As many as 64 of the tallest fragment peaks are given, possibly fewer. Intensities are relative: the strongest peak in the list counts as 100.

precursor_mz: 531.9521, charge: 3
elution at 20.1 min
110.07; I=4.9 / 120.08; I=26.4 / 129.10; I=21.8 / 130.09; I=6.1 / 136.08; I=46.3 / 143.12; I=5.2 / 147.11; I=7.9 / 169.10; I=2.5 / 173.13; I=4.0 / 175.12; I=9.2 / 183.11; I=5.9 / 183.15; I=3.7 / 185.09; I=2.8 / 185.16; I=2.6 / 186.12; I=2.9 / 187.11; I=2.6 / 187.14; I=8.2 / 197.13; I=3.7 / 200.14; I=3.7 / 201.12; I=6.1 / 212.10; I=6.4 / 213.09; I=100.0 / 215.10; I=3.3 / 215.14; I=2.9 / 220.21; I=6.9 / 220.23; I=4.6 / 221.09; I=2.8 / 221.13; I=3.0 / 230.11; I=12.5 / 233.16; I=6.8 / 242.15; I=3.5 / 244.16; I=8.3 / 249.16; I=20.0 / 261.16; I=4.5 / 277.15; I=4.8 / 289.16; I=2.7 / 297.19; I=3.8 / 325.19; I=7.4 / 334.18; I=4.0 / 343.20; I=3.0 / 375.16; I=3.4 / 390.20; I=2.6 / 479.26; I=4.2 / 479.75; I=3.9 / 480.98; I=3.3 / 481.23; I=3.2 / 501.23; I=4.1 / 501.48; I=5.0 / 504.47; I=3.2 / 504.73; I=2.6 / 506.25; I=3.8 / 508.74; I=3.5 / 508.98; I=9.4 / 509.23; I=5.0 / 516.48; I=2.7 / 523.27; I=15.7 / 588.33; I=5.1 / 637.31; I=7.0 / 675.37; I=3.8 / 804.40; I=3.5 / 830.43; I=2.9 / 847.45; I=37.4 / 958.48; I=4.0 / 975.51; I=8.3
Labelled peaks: 175.12 y(1), 289.16 y(2), 523.27 y(4), 637.31 y(5), 847.45 y(7), 975.51 y(8), 277.15 b(2), 334.18 b(3), 506.25 b(5), 830.43 y(7)-NH3, 958.48 y(8)-NH3, 249.16 a(2), 212.10 GAT-H2O internal, 230.11 GAT internal, 325.19 PLN internal, 343.20 TIQ internal, 110.07 H immonium, 136.08 Y immonium
Shortlist:
- LYGATIQPLNPHNR (0.90)
Elemental formula: C71H112N22O20; Error: -4.9 ppm; Species: Saccharomyces cerevisiae; Measured neutral mass: 1592.834 Da

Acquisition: Derived from Saccharomyces cerevisiae. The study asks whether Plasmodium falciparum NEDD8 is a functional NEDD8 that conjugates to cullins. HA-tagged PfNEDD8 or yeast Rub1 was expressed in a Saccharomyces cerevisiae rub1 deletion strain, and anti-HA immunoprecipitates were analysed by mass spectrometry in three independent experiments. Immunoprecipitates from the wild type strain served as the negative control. The sample: strain: BY4741; material: anti-HA immunoprecipitate of cell lysate; genotype: rub1 deletion expressing HA-tagged yeast Rub1; treatment: anti-HA immunoprecipitation; medium: YPD; extract: in-gel tryptic digest. Protease: trypsin. How were the spectra acquired? On Q Exactive HF, using HCD.